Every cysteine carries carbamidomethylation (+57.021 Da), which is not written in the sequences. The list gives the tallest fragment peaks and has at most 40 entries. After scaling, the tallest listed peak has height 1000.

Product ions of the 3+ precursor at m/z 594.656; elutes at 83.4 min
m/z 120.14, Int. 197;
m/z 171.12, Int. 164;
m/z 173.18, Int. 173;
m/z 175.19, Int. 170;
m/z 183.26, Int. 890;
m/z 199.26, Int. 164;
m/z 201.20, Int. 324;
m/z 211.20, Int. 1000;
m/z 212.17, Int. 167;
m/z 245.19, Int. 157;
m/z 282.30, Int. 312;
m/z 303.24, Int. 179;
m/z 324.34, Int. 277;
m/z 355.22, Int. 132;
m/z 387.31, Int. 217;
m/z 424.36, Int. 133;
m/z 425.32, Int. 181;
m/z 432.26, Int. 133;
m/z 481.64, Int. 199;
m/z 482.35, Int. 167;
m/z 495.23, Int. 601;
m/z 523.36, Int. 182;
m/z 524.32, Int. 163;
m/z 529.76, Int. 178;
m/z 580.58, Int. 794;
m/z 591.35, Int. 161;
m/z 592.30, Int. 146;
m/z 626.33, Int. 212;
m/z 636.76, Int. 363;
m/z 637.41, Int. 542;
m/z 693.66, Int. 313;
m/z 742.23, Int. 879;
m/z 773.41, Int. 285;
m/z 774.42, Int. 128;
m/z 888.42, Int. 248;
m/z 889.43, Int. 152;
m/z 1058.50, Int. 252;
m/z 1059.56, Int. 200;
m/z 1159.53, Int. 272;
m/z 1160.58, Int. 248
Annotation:
y13^2+ 742.23
y10^2+ 580.58
y13^3+ 495.23
y11^2+ 636.76
b2 201.20
y12^2+ 693.66
b3-H2O 282.30
y6 773.41
y10 1159.53
y9 1058.50
y7 888.42
y10 M+1 1160.58
y6^2+ or y10^3+ 387.31
y5 626.33
y9 M+1 1059.56
imm. F 120.14
y2 303.24
y9^2+ 529.76
a2 173.18
y1 175.19
a5 482.35
b4^2+ 199.26
y7 M+1 889.43
y3 432.26
y6 M+1 774.42
Likeliest peptide: LSVPLITGLDFGHEQR
Estimated confidence: secure, 99%
Competing matches: none in contention
Monoisotopic mass: 1780.9472 Da; Explained intensity: 61%; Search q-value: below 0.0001; Measured neutral mass: 1780.946 Da

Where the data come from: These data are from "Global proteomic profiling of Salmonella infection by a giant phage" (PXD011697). The sample material stems from Salmonella phage SPN3US. For digestion, trypsin was used. The instrument used was Orbitrap Fusion Lumos. Fragment masses are of low resolution, good to about 0.5 m/z.